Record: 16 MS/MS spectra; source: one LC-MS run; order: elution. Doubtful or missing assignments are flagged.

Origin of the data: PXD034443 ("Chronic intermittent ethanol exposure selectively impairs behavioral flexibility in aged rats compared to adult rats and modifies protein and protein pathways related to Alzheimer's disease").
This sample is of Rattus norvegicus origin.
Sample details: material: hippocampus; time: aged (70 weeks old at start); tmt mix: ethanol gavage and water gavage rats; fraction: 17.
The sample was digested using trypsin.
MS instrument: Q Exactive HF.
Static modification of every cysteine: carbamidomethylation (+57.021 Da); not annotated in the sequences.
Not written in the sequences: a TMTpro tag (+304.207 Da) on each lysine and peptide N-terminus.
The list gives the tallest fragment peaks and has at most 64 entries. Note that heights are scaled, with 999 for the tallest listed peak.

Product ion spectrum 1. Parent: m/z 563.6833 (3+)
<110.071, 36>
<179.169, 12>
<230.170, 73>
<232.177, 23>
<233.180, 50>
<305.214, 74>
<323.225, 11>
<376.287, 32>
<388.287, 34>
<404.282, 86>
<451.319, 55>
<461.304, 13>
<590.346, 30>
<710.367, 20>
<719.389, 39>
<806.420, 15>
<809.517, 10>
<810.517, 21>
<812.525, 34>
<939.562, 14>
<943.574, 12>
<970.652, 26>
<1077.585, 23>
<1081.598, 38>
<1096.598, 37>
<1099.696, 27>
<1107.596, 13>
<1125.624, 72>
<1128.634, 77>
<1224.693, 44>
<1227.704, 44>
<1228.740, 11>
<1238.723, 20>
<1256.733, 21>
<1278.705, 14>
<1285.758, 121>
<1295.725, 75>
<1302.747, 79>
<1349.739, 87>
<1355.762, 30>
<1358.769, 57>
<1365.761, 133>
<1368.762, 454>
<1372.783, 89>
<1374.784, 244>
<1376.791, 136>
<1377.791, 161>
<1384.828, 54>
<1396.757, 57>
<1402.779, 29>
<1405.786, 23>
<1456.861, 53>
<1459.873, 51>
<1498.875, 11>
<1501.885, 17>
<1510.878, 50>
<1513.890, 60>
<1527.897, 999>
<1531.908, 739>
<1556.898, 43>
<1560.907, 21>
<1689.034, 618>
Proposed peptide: VGEESKK [high]
Molecular formula: C56[13C]21H132N12[15N]6O22
Fragment assignments:
mz,ion
1689.034,prec
1285.758,y_6
404.282,b_1
305.214,cleaved tag
451.319,y_1
719.389,b_4
376.287,a_1
590.346,b_3
1099.696,y_4
970.652,y_3
1238.723,b_6
806.420,b_5
461.304,b_2
1228.740,y_5

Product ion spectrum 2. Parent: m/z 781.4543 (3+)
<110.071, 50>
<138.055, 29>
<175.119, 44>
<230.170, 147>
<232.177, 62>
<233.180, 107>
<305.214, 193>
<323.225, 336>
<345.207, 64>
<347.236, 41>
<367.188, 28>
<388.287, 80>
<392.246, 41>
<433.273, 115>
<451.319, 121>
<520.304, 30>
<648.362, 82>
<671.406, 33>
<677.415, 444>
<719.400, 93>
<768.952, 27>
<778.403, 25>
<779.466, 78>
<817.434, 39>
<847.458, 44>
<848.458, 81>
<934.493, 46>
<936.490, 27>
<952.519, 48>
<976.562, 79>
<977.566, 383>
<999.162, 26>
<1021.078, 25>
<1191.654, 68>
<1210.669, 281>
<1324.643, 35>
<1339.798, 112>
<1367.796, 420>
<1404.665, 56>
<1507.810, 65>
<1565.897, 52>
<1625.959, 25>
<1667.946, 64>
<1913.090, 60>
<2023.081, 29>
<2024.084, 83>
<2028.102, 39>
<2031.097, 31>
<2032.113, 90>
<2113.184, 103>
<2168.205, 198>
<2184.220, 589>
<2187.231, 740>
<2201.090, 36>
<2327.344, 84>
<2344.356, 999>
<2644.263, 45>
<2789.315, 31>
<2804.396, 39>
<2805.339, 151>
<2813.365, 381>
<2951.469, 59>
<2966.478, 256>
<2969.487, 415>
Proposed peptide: QSQAQSKPTTPEK [high]
Molecular formula: C83[13C]21H175N21[15N]6O32
Fragment assignments:
mz,ion
677.415,y_3
305.214,cleaved tag
451.319,y_1
433.273,b_1
719.400,b_4
648.362,b_3
976.562,y_6
934.493,b_6
847.458,b_5
520.304,b_2

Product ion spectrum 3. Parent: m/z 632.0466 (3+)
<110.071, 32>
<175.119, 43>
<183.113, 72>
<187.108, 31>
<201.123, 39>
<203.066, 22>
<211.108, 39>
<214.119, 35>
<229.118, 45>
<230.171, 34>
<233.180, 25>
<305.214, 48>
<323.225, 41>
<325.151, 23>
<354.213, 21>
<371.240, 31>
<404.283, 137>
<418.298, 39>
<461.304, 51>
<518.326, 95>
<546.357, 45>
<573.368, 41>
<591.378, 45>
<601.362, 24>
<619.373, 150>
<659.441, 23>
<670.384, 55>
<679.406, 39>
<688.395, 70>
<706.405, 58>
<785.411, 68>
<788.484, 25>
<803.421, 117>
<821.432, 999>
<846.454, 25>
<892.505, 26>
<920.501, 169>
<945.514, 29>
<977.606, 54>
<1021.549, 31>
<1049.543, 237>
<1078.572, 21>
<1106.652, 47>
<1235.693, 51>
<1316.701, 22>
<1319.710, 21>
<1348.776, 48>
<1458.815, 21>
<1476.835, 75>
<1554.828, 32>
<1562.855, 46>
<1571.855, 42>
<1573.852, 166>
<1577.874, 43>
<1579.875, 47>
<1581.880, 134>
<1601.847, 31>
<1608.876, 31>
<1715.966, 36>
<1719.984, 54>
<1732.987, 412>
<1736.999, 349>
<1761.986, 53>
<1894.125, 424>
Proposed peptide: LQIEESSKPVR [high]
Molecular formula: C71[13C]14H146N18[15N]4O25
Fragment assignments:
mz,ion
1894.125,prec
1476.835,y_10
977.606,y_6
1235.693,y_8
305.214,cleaved tag
1348.776,y_9
1106.652,y_7
546.357,b_2
175.119,y_1
418.298,b_1
371.240,y_3
788.484,b_4
659.441,b_3
354.213,y_3-NH3
1458.815,y_10-H2O

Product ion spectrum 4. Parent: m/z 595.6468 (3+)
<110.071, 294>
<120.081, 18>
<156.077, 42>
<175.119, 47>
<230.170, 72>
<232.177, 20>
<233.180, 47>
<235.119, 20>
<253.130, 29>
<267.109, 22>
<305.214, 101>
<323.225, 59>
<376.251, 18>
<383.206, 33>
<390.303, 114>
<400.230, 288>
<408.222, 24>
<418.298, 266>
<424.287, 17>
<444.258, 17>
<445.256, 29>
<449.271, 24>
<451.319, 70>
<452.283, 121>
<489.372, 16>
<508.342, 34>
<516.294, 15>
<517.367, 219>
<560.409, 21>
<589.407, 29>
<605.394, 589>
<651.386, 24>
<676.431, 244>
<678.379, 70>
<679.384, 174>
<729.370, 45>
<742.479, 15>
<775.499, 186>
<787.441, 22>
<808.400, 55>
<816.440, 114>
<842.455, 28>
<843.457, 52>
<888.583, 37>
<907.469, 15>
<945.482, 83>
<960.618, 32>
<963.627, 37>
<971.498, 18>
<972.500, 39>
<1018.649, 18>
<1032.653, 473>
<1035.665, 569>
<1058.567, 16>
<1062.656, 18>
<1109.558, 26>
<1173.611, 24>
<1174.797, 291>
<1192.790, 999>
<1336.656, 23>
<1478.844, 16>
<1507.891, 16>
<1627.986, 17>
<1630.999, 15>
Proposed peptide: FPEHELNVDPQR [high]
Molecular formula: C73[13C]7H122N20[15N]2O24
Fragment assignments:
mz,ion
110.071,H immonium
400.230,y_3
452.283,b_1
305.214,cleaved tag
678.379,b_3
175.119,y_1
383.206,y_3-NH3
408.222,b_4++
120.081,F immonium
424.287,a_1

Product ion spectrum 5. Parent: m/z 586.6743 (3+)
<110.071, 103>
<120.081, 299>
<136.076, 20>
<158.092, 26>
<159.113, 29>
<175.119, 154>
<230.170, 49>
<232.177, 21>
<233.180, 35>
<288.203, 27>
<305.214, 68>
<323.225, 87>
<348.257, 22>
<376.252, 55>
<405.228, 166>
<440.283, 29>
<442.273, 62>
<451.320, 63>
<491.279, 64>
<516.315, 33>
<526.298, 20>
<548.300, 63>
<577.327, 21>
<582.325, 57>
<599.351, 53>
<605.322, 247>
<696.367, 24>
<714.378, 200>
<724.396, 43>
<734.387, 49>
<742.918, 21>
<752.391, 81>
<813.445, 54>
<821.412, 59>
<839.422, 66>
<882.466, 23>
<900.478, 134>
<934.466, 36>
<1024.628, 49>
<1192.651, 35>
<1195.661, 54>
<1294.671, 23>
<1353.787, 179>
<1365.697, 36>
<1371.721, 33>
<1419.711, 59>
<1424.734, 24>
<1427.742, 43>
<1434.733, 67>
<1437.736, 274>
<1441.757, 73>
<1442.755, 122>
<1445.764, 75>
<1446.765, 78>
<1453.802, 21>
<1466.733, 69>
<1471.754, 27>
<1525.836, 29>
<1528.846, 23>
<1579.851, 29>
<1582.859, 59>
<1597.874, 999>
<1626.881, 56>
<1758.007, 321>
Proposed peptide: SKAEITDMVR [high]
Molecular formula: C63[13C]14H134N16[15N]4O23S
Fragment assignments:
mz,ion
1758.007,prec
1353.787,b_7
405.228,y_3
175.119,y_1
305.214,cleaved tag
734.387,y_6
1024.628,b_4
934.466,y_8
158.092,y_1-NH3
742.918,b_8++

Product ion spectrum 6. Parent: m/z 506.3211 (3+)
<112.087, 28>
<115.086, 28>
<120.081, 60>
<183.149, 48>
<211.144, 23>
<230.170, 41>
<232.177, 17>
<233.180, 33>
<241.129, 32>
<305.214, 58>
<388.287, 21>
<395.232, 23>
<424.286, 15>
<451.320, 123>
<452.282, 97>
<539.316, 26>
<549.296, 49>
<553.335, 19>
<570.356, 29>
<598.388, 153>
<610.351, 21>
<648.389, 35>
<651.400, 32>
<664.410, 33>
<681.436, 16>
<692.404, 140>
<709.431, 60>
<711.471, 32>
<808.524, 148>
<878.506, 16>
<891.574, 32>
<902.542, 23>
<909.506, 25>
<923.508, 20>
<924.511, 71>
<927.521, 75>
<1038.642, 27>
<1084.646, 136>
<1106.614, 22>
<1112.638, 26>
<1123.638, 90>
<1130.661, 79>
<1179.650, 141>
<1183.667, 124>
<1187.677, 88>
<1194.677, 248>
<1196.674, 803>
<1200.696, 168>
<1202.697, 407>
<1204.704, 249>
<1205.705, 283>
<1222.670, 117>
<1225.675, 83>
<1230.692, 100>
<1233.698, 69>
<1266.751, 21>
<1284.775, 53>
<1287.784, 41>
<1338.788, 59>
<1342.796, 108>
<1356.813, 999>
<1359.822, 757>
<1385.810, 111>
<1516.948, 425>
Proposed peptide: FTRPLFK [high]
Molecular formula: C61[13C]14H119N13[15N]4O15
Fragment assignments:
mz,ion
1516.948,prec
598.388,y_2
808.524,y_4
692.404,b_3-NH3
451.320,y_1
452.282,b_1
120.081,F immonium
709.431,b_3
305.214,cleaved tag
711.471,y_3
112.087,R-NH3 immonium
395.232,b_4-NH3++
902.542,b_5-NH3
553.335,b_2
681.436,a_3
424.286,a_1

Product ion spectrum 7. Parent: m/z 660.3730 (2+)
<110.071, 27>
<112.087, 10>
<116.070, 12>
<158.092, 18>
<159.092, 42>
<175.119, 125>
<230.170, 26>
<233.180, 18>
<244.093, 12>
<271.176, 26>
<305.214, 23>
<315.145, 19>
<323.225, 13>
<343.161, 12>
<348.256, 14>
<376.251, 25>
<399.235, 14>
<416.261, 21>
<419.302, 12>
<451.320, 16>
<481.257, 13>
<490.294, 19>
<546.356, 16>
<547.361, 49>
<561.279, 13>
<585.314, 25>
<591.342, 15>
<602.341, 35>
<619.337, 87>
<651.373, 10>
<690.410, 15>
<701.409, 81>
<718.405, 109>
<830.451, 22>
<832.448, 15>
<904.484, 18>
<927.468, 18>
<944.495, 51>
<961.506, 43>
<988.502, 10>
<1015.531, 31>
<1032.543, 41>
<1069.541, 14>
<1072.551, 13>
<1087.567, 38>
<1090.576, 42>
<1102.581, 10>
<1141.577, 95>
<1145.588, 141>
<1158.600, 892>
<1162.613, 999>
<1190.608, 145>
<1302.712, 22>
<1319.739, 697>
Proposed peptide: ANEVWGALR [very high]
Molecular formula: C53[13C]7H95N15[15N]2O16
Fragment assignments:
mz,ion
1319.739,prec
175.119,y_1
718.405,b_4
619.337,b_3
701.409,y_6
944.495,y_8
961.506,b_6
159.092,W immonium
1032.543,b_7
602.341,y_5
271.176,y_2-NH3
376.251,b_1
585.314,y_5-NH3
305.214,cleaved tag
830.451,y_7
416.261,y_4
490.294,b_2
315.145,int(WGA)
158.092,y_1-NH3
927.468,y_8-NH3
904.484,b_5
591.342,a_3
690.410,a_4
348.256,a_1
399.235,y_4-NH3
343.161,int(NEV)
651.373,prec-H2O++
112.087,R-NH3 immonium

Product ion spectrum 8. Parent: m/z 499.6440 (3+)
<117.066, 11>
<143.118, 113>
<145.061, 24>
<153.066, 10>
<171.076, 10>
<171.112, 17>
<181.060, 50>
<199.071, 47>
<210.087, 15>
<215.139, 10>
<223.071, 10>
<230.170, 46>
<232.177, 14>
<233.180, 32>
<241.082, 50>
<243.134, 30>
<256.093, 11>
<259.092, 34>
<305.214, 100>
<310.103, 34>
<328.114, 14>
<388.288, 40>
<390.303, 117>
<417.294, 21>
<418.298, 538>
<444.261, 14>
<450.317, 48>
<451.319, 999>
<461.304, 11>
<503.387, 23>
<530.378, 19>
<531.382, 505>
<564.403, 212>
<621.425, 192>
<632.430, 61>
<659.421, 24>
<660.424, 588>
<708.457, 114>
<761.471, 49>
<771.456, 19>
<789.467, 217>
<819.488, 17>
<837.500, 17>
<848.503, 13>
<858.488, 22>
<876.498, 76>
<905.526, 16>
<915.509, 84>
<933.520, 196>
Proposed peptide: ILEESGLK [very high]
Molecular formula: C55[13C]14H119N11[15N]4O20
Fragment assignments:
mz,ion
451.319,y_1
660.424,b_3
418.298,b_1
531.382,b_2
789.467,b_4
564.403,y_2
933.520,b_6
621.425,y_3
390.303,a_1
708.457,y_4
143.118,int(GL-CO)
305.214,cleaved tag
915.509,b_6-H2O
876.498,b_5
632.430,a_3
241.082,int(EE-H2O)
761.471,a_4
259.092,int(EE)
243.134,int(LE)
145.061,int(SG)
503.387,a_2
858.488,b_5-H2O
771.456,b_4-H2O
171.112,int(GL)
819.488,y_5-H2O
837.500,y_5
905.526,a_6
848.503,a_5
117.066,int(SG-CO)
215.139,int(LE-CO)

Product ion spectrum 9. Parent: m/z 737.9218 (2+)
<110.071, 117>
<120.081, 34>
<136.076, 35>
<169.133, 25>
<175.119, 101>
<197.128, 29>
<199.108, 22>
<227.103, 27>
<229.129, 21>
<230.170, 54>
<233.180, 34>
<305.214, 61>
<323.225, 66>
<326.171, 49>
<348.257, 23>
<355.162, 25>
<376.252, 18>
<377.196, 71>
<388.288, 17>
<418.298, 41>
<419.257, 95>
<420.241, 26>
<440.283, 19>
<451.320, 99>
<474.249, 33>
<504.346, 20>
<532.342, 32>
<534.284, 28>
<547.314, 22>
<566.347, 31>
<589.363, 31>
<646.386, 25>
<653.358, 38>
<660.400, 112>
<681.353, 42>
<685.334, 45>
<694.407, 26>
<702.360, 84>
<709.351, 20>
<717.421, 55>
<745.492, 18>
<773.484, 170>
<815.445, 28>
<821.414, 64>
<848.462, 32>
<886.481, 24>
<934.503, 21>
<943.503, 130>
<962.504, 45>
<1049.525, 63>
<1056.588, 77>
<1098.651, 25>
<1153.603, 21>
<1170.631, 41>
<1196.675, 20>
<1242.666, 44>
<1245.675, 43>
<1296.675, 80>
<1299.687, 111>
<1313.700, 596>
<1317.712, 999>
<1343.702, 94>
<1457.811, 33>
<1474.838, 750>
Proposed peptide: NIGALPVEMAR [very high]
Molecular formula: C58[13C]7H112N16[15N]2O18S
Fragment assignments:
mz,ion
1474.838,prec
773.484,b_5
943.503,y_9
660.400,b_4
175.119,y_1
419.257,b_1
702.360,y_6
1056.588,y_10
377.196,y_3
305.214,cleaved tag
326.171,int(PVE)
685.334,y_6-NH3
532.342,b_2
589.363,b_3
815.445,y_7
1098.651,b_8
886.481,y_8
229.129,y_2-NH3
504.346,a_2
745.492,a_5

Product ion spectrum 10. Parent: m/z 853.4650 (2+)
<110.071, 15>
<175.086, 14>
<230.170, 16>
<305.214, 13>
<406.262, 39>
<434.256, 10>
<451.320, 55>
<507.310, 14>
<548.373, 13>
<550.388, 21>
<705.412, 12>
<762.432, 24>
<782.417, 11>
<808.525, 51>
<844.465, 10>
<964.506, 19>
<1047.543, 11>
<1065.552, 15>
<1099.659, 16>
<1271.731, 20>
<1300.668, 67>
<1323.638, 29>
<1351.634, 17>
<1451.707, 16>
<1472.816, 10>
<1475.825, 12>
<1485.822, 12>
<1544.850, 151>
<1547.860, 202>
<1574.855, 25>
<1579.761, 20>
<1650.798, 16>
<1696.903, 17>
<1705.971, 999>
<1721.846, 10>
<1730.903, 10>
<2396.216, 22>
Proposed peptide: TPAGQLEAALGMSR [low]
Fragment assignments:
mz,ion
1300.668,y_13
406.262,b_1
305.214,cleaved tag
844.465,prec-H2O++

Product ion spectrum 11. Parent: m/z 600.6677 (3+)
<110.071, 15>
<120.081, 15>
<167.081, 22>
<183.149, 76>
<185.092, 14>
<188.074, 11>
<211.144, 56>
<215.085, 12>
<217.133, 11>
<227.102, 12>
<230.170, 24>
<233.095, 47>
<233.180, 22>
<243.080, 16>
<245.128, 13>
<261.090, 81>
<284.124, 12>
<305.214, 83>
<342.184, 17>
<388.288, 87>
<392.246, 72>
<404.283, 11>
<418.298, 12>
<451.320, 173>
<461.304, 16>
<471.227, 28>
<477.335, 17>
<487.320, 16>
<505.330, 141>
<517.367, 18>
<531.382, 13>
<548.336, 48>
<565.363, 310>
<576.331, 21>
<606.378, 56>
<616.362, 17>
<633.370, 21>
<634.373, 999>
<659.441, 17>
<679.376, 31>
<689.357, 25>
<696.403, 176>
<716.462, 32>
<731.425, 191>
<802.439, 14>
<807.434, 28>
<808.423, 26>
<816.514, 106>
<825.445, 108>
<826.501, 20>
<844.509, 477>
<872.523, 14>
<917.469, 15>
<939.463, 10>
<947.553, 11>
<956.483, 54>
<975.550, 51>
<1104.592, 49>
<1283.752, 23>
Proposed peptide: SLEPLMEMNK [very high]
Molecular formula: C66[13C]14H136N14[15N]4O23S2
Fragment assignments:
mz,ion
634.373,b_3
844.509,b_5
565.363,y_2
731.425,b_4
696.403,y_3
451.320,y_1
505.330,b_2
825.445,y_4
816.514,a_5
305.214,cleaved tag
261.090,int(ME)
183.149,int(PL-CO)
392.246,b_1
211.144,int(PL)
606.378,a_3
956.483,y_5
975.550,b_6
1104.592,b_7
548.336,y_2-NH3
233.095,int(ME-CO)
679.376,y_3-NH3
471.227,int(EPLM)
807.434,y_4-H2O
808.423,y_4-NH3
826.501,b_5-H2O
477.335,a_2
616.362,b_3-H2O
342.184,int(PLM)
487.320,b_2-H2O
243.080,int(ME-H2O)
227.102,int(EP)
947.553,a_6
939.463,y_5-NH3

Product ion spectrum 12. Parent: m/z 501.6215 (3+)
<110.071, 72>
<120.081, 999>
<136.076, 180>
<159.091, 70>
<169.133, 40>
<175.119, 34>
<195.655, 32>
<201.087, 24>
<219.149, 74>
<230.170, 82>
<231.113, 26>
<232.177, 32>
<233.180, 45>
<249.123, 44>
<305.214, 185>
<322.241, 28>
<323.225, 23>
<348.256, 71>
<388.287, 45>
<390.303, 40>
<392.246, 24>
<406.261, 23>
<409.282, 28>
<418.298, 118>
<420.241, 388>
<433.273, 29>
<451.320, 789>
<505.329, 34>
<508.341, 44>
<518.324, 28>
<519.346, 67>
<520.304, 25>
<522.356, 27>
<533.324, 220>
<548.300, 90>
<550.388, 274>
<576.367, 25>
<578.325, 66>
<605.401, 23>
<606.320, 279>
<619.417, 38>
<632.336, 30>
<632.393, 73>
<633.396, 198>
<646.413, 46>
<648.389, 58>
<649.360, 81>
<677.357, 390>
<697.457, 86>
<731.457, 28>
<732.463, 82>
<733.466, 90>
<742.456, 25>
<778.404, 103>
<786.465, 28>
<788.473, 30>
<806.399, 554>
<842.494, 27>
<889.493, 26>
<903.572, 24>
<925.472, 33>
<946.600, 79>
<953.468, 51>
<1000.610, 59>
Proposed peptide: DWAEFVK [very high]
Molecular formula: C59[13C]14H109N11[15N]4O18
Fragment assignments:
mz,ion
120.081,F immonium
451.320,y_1
806.399,b_4
677.357,b_3
420.241,b_1
606.320,b_2
550.388,y_2
305.214,cleaved tag
778.404,a_4
697.457,y_3
649.360,a_3
159.091,W immonium
578.325,a_2
953.468,b_5
925.472,a_5
201.087,int(AE)
392.246,a_1

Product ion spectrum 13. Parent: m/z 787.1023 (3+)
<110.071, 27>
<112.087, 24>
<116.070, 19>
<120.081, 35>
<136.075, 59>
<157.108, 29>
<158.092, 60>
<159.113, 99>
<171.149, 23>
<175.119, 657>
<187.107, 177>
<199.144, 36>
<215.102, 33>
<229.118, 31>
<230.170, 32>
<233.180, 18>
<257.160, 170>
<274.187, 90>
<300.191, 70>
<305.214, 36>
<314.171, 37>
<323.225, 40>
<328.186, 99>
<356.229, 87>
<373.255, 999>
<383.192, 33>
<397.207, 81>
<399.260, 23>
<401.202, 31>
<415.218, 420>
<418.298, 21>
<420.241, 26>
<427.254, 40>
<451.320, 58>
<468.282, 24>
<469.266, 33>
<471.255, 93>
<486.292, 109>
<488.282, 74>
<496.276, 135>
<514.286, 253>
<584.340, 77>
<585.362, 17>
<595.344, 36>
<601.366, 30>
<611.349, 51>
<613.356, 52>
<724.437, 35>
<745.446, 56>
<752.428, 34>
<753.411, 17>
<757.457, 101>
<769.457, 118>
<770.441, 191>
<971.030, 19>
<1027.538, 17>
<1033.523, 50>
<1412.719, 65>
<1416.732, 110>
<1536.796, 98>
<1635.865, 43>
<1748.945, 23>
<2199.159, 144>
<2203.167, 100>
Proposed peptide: DLGGRDDLLYNVICK [high]
Molecular formula: C91[13C]14H173N23[15N]4O31S
Fragment assignments:
mz,ion
1536.796,b_11
136.075,Y immonium
451.320,y_1
611.349,y_2
1033.523,b_7
1635.865,b_12
305.214,cleaved tag
724.437,y_3
420.241,b_1
112.087,R-NH3 immonium
1748.945,b_13

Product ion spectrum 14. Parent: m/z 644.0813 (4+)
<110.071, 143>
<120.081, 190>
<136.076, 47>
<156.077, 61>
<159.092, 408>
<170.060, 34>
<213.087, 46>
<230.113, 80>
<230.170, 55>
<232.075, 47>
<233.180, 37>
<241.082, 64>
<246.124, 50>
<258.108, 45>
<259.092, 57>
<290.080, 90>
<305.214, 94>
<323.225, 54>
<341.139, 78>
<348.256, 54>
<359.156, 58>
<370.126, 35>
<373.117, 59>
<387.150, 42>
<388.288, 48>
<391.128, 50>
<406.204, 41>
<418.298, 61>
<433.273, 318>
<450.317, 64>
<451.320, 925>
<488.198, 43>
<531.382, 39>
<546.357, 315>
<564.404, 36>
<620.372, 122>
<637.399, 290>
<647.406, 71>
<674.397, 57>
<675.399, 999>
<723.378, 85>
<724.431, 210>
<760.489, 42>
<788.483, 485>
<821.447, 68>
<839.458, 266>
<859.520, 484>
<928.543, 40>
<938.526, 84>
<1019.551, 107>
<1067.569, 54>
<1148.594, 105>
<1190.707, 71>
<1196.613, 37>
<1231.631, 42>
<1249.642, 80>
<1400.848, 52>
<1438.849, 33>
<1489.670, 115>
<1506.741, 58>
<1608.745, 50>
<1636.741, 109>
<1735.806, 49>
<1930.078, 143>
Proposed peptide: QLELACETQEEVDSWK [very high]
Molecular formula: C99[13C]14H179N23[15N]4O38S
Fragment assignments:
mz,ion
675.399,b_3
451.320,y_1
788.483,b_4
859.520,b_5
159.092,W immonium
433.273,b_1
546.357,b_2
637.399,y_2
839.458,y_4
724.431,y_3
620.372,y_2-NH3
1019.551,b_6
1148.594,b_7
305.214,cleaved tag
290.080,int(CE)
938.526,y_5
230.113,int(TQ)
1249.642,b_8
647.406,a_3
821.447,y_4-H2O
241.082,int(EE-H2O)
373.117,int(CET-H2O)
1506.741,b_10
359.156,int(ETQ)
259.092,int(EE)
1067.569,y_6
391.128,int(CET)
232.075,int(AC)
258.108,int(QE)
488.198,int(ETQE)
760.489,a_4
387.150,int(QEE)
1231.631,b_8-H2O
1196.613,y_7

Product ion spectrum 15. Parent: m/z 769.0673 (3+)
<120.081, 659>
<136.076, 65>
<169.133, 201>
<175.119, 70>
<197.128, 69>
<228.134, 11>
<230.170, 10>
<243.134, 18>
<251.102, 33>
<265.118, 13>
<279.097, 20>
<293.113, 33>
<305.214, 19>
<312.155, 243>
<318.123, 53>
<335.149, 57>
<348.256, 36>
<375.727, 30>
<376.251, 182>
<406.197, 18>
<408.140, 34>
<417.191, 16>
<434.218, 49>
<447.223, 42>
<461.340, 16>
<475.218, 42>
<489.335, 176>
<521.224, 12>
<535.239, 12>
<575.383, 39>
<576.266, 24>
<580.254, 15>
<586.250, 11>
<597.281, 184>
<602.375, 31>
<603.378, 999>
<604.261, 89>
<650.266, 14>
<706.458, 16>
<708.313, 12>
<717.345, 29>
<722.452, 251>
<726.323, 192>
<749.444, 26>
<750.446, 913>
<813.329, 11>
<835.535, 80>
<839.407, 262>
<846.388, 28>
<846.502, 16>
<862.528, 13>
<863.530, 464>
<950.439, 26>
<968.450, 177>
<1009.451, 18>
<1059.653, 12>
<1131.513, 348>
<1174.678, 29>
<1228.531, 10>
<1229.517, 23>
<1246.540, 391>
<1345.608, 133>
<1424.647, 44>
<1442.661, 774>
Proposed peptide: AINFLPVDYEIEYVCR [very high]
Molecular formula: C100[13C]7H162N22[15N]2O30S
Fragment assignments:
mz,ion
603.378,b_3
750.446,b_4
1442.661,y_11
120.081,F immonium
863.530,b_5
1246.540,y_9
1131.513,y_8
839.407,y_6
722.452,a_4
312.155,int(PVD)
169.133,int(PV-CO)
726.323,y_5
597.281,y_4
376.251,b_1
968.450,y_7
489.335,b_2
1345.608,y_10
604.261,int(PVDYE)
835.535,a_5
175.119,y_1
197.128,int(PV)
136.076,Y immonium
335.149,y_2
318.123,y_2-NH3
434.218,y_3
1424.647,y_11-H2O
475.218,int(PVDY)
575.383,a_3
348.256,a_1
408.140,int(DYE)
251.102,int(DY-CO)
293.113,int(YE)
717.345,int(PVDYEI)
1174.678,b_8
950.439,y_7-H2O
1229.517,y_9-NH3
279.097,int(DY)
305.214,cleaved tag
243.134,int(EI)
406.197,int(YEI)
846.502,b_5-NH3
417.191,y_3-NH3
461.340,a_2
580.254,y_4-NH3
265.118,int(YE-CO)
535.239,int(YEIE)
708.313,y_5-H2O
521.224,int(DYEI)
1059.653,b_7
228.134,int(IN)
1228.531,y_9-H2O

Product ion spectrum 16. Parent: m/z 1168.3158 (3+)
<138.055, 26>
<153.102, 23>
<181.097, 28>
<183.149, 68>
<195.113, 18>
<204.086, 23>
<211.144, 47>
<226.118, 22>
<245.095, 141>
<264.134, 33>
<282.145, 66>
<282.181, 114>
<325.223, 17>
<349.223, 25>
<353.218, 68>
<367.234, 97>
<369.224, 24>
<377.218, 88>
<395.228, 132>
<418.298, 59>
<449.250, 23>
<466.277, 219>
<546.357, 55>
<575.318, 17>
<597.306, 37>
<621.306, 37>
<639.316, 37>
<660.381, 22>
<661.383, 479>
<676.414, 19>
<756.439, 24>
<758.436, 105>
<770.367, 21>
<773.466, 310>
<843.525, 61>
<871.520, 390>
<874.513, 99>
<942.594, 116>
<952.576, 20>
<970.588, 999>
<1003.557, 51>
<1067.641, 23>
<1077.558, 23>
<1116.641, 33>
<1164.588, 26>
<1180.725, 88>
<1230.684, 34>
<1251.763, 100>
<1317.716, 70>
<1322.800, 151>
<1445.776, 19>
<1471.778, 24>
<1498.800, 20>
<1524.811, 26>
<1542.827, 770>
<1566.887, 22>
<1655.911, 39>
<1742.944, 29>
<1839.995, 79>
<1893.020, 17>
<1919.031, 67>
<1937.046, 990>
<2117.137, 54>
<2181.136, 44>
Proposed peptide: LQDPLVPIAAPM[+15.9949]PPSIPQSNLETPPLPPPR [very high]
Molecular formula: C154[13C]7H261N37[15N]2O45S
Fragment assignments:
mz,ion
970.588,b_6
1937.046,y_18
1542.827,y_14
661.383,b_3
871.520,b_5
773.466,y_7
466.277,y_4
1322.800,b_10
245.095,int(PM[+15.9949])
395.228,int(PPSI)
942.594,a_6
282.181,int(PIA)
758.436,b_4
1251.763,b_9
874.513,y_8
1180.725,b_8
1839.995,y_17
1317.716,y_12
353.218,int(PIAA)
183.149,int(PL-CO)
1919.031,y_18-H2O
282.145,int(PPS)
843.525,a_5
418.298,b_1
546.357,b_2
2117.137,y_20-CH4SO
1003.557,y_9
211.144,int(PL)
2181.136,y_20
1655.911,y_15
597.306,int(PIAAPM[+15.9949])
639.316,int(PM[+15.9949]PPSI)
1230.684,y_11
264.134,int(PPS-H2O)
1116.641,y_10
1742.944,y_16
1524.811,y_14-H2O
369.224,y_3
756.439,y_7-NH3
449.250,y_4-NH3
1067.641,b_7
226.118,int(PQ)
1566.887,b_12
952.576,b_6-H2O
1445.776,y_13
676.414,y_6
195.113,int(PP)